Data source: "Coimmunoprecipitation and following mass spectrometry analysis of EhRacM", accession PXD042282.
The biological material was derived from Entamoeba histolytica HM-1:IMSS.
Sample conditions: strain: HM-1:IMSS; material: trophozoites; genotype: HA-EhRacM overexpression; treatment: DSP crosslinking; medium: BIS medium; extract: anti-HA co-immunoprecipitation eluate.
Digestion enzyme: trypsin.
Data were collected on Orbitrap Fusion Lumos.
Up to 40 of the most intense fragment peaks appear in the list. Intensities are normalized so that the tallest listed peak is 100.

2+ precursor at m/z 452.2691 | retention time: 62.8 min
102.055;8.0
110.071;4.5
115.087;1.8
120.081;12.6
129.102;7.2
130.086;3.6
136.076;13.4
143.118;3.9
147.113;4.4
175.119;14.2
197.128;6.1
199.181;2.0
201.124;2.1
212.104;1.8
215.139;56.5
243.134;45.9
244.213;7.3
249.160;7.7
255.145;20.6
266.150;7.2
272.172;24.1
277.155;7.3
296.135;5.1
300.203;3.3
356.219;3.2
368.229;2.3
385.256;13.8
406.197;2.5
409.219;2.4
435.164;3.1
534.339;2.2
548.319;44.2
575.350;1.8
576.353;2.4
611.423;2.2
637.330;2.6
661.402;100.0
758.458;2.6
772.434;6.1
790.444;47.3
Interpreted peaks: y(1) +R at 175.119, y(2) +P at 272.172, y(3) +I at 385.256, y(4) +Y at 548.319, y(5) +L at 661.402, y(6) +E at 790.444, b(2) +IE at 243.134, b(3) +L at 356.219, y(2)-NH3 at 255.145, y(3)-NH3 at 368.229, y(4)-NH3++ at 266.150, y(6)-H2O at 772.434, a(2) at 215.139, int. LY-CO at 249.160, int. LY at 277.155, int. ELY at 406.197, imm. E at 102.055, imm. Y at 136.076
Best match: IELYIPR 0.99
Modified residues: none | Calculated monoisotopic mass: 902.5226 Da | Mass error: +1.2 ppm | Explained intensity: 83% | Backbone bonds with an ion: 6 of 6 | Source protein: 40S ribosomal protein S21 (EHI_126870, C4LWW3) | Taxon: Entamoeba histolytica | Measured neutral mass: 902.524 Da | Residues the ladder does not order: none